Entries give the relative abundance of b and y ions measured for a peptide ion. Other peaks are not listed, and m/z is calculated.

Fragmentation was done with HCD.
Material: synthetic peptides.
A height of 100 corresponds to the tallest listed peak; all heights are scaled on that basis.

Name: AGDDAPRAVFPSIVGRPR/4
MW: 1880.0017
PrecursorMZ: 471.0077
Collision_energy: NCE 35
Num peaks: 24
129.066 10 b2
175.119 4 y1
244.093 3 b3
272.172 4 y2
292.685 4 y5 2+
294.515 1 y8 3+
349.227 2 y6 2+
359.120 2 b4
392.743 2 y7 2+
428.273 1 y3
441.269 19 y8 2+
484.625 13 y13 3+
485.294 11 y4
508.304 44 y14 3+
514.804 6 y9 2+
546.646 38 y15 3+
564.338 2 y10 2+
584.363 9 y5
584.988 38 y16 3+
599.856 4 y11 2+
603.995 100 y17 3+
697.447 2 y6
784.479 3 y7
881.532 2 y8

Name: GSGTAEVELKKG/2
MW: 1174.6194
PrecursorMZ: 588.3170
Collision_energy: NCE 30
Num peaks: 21
145.061 32 b2
204.134 72 y2
303.130 33 b4
332.229 48 y3
374.167 16 b5
437.256 22 y8 2+
445.313 36 y4
487.779 34 y9 2+
503.210 16 b6
516.290 100 y10 2+
550.801 18 b11 2+
559.806 40 y11 2+
574.356 37 y5
602.278 12 b7
673.424 65 y6
731.321 13 b8
802.467 75 y7
844.405 10 b9
873.504 93 y8
974.552 15 y9
1031.573 25 y10

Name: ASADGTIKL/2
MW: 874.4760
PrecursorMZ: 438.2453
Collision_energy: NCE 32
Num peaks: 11
132.102 11 y1
159.076 87 b2
230.114 2 b3
260.197 100 y2
345.140 28 b4
373.281 21 y3
474.329 6 y4
531.350 48 y5
646.377 63 y6
717.414 74 y7
804.446 48 y8

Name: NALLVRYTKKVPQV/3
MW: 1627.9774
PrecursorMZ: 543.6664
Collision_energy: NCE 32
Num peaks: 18
118.086 8 y1
186.087 42 b2
246.145 7 y2
299.171 27 b3
343.198 93 y3
412.255 2 b4
442.266 8 y4
559.838 7 y9 2+
570.361 3 y5
594.367 2 b10 2+
609.372 34 y10 2+
643.901 7 b11 2+
665.914 86 y11 2+
692.427 1 b12 2+
698.456 3 y6
722.456 100 y12 2+
756.456 5 b13 2+
757.974 24 y13 2+

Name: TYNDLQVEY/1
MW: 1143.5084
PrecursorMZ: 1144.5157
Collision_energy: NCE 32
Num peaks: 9
182.081 5 y1
265.118 60 b2
311.124 3 y2
379.161 20 b3
494.188 100 b4
538.251 3 y4
607.272 28 b5
735.331 12 b6
834.399 6 b7

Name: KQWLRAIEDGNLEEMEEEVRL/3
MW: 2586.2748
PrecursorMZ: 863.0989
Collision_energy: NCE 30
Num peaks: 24
132.102 21 y1
257.161 11 b2
288.203 14 y2
387.271 32 y3
448.777 7 b7 2+
513.298 29 b8 2+
516.314 21 y4
570.812 39 b9 2+
645.357 39 y5
656.344 100 b11 2+
712.886 57 b12 2+
774.399 61 y6
777.407 36 b13 2+
841.928 39 b14 2+
905.440 82 y7
907.449 18 b15 2+
1016.486 29 y17 2+
1025.589 11 b8
1034.482 100 y8
1140.616 18 b9
1163.525 71 y9
1166.068 68 y19 2+
1230.097 32 y20 2+
1311.680 18 b11